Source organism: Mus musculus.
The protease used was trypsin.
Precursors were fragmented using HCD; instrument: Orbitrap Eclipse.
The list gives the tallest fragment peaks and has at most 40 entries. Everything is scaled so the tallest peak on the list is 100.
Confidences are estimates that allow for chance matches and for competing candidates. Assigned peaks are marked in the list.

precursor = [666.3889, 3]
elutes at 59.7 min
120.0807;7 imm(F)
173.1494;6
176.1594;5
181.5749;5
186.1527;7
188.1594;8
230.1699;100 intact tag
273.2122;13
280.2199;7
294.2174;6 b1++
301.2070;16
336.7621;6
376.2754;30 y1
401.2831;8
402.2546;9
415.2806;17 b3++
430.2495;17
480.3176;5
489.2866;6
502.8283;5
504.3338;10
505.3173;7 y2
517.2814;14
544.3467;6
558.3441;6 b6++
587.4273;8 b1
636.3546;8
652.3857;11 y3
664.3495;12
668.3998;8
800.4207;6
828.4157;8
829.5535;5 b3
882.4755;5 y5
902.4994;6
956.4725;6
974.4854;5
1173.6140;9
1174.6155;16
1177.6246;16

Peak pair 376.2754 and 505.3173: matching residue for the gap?
The distance between the peaks is 129.0419, which fits the residue mass of glutamate (E), 129.0426.

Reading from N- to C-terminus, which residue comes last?
Residue: lysine (K).

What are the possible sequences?
[TMT6plex]-K[TMT6plex]IEASQTEFEK[TMT6plex] - 0.99

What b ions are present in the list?
b1, b3 and b6.

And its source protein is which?
Protein transport protein Sec31A (Sec31a, Q3UPL0), residues 460 to 470.

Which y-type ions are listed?
y1, y2, y3 and y5.

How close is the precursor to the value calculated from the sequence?
Using the theoretical m/z of 666.3889, one obtains an error of 0.0 ppm.